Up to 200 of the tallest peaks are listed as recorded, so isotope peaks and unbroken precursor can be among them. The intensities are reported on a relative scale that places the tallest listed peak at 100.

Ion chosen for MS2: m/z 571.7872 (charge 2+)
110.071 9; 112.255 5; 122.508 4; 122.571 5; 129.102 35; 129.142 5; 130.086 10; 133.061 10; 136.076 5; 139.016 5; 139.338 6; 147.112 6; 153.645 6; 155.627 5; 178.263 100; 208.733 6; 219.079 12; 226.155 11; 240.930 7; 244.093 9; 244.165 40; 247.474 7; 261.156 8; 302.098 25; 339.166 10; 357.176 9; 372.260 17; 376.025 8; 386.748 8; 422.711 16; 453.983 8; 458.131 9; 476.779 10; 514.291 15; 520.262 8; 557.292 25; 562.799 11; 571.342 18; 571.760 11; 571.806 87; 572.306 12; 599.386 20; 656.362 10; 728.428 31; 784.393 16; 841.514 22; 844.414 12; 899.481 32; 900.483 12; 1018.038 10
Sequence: DQGSVVPESPK, 99%
Mods: none; Molecular formula: C48H79N13O19; Cleavages seen: 5 of 10; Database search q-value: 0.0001; Observed mass: 1141.560 Da
Peak labels: y1-H2O at 129.10, y1-NH3 at 130.09, y1 at 147.11, y2-H2O at 226.16, b2 at 244.09, y2 at 244.17, y5 at 557.29, y6 at 656.36, y9 at 899.48, y9 iso1 at 900.48

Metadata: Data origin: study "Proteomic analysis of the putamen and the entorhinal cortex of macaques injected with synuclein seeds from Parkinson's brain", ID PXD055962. enzyme=trypsin. Acquisition: HCD on Orbitrap Fusion Lumos.